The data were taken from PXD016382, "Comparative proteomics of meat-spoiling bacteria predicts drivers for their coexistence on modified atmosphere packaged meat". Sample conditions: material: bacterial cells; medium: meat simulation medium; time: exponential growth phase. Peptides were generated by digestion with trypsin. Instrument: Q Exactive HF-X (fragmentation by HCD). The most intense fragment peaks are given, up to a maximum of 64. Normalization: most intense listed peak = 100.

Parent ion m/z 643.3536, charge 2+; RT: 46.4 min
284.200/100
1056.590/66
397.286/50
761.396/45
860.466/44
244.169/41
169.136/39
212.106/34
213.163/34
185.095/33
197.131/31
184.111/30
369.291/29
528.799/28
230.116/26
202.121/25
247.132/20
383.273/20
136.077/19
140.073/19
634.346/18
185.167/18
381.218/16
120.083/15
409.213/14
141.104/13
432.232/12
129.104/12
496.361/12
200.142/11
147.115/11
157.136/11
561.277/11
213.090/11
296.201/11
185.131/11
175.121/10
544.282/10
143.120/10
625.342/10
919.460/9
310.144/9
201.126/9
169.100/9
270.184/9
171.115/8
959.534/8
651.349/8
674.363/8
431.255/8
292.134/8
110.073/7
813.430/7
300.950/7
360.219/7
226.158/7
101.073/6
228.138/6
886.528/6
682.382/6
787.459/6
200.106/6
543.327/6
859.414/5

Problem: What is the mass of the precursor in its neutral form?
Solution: 1284.693 Da, i.e. (m/z − 1.00728) × 2.

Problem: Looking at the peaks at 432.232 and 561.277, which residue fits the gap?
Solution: Gap of 129.045 observed, consistent with residue mass 129.043 for glutamate (E).

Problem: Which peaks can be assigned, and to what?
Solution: 147.115 y1 +K, 244.169 y2 +P, 432.232 y4 +GM, 561.277 y5 +E, 674.363 y6 +I, 761.396 y7 +S, 860.466 y8 +V, 959.534 y9 +V, 1056.590 y10 +P, 528.799 y10 2+, 230.116 b2 +QT, 129.104 y1-H2O, 226.158 y2-H2O, 212.106 b2-H2O, 213.090 b2-NH3, 310.144 b3-NH3, 409.213 b4-NH3, 101.073 a1, 202.121 a2, 634.346 prec-H2O 2+, 296.201 internal PVV

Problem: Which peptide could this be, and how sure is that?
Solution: QTPVVSIEGMPK
How sure: almost certain
Lower-ranked matches: none

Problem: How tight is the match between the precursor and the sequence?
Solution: Calc. m/z 643.3447, error +13.9 ppm.

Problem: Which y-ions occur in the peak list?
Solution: y1, y2, y4, y5, y6, y7, y8, y9 and y10.